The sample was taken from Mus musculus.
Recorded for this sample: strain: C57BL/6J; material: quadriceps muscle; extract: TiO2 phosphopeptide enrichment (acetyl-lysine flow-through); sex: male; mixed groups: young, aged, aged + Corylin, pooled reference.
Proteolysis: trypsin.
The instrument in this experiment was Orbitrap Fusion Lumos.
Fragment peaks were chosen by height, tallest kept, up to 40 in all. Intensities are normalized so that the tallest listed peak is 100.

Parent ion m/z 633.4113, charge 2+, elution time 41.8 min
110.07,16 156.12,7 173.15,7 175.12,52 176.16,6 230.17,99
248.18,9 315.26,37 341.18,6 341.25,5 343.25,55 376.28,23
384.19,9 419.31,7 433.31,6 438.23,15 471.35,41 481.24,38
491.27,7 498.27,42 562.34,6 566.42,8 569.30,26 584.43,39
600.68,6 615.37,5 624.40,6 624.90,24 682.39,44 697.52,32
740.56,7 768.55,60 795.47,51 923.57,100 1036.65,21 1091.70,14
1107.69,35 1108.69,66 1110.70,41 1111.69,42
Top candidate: IK[+229.1629]IIAPPER
Posterior probability: 99%
Lower-ranked matches: none
PTMs: a TMT 6/10/11-plex tag on K2
Matched intensity: 53%
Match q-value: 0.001
Marked peaks: 230.17 whole tag, 768.55 b5, 175.12 y1, 795.47 y7, 682.39 y6, 498.27 y4, 471.35 b2, 584.43 b3, 481.24 y4-NH3, 697.52 b4, 569.30 y5, 624.90 prec-NH3++, 1091.70 b8, 384.19 y3-NH3, 566.42 b3-H2O, 740.56 a5, 433.31 b6++, 624.40 prec-H2O++